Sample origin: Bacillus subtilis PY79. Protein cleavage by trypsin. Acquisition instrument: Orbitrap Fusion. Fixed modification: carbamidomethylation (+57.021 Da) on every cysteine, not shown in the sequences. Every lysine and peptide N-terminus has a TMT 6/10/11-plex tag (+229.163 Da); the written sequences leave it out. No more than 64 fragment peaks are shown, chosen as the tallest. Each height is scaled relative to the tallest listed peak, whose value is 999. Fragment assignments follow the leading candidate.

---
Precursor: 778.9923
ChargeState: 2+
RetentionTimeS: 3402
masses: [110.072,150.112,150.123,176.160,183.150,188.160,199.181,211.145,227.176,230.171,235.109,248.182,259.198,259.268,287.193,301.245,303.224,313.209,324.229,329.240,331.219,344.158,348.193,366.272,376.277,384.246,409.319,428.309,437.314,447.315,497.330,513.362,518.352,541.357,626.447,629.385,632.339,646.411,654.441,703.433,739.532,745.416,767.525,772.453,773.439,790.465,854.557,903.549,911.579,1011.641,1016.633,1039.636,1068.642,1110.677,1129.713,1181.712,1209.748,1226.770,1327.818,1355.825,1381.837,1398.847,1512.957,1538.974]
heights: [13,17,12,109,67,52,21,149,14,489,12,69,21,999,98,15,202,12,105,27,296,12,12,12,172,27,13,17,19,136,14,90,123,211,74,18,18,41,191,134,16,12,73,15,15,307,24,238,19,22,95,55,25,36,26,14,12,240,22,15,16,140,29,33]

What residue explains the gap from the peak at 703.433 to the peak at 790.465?
Measured gap 87.032 versus residue mass 87.032: a match to serine (S).

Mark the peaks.
376.28 (y(1)) | 447.32 (y(2)) | 518.35 (y(3)) | 646.41 (y(4)) | 703.43 (y(5)) | 790.47 (y(6)) | 903.55 (y(7)) | 1016.63 (y(8)) | 1129.71 (y(9)) | 1226.77 (y(10)) | 331.22 (b(1)) | 541.36 (b(3)) | 654.44 (b(4)) | 767.53 (b(5)) | 854.56 (b(6)) | 911.58 (b(7)) | 1039.64 (b(8)) | 1110.68 (b(9)) | 1181.71 (b(10)) | 629.39 (y(4)-NH3) | 772.45 (y(6)-H2O) | 773.44 (y(6)-NH3) | 1209.75 (y(10)-NH3) | 303.22 (a(1)) | 513.36 (a(3)) | 626.45 (a(4)) | 739.53 (a(5)) | 1011.64 (a(8)) | 183.15 (internal-PL-CO) | 199.18 (internal-LI-CO) | 211.15 (internal-PL) | 227.18 (internal-LI) | 324.23 (internal-PLI) | 344.16 (internal-SGQA) | 437.31 (internal-PLII) | 230.17 (whole tag)

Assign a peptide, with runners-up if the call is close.
TPLIISGQAAK, high, 99%

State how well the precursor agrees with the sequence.
The calculated m/z equals 778.9924; accordingly, the error equals -0.2 ppm.

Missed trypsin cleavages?
No, none.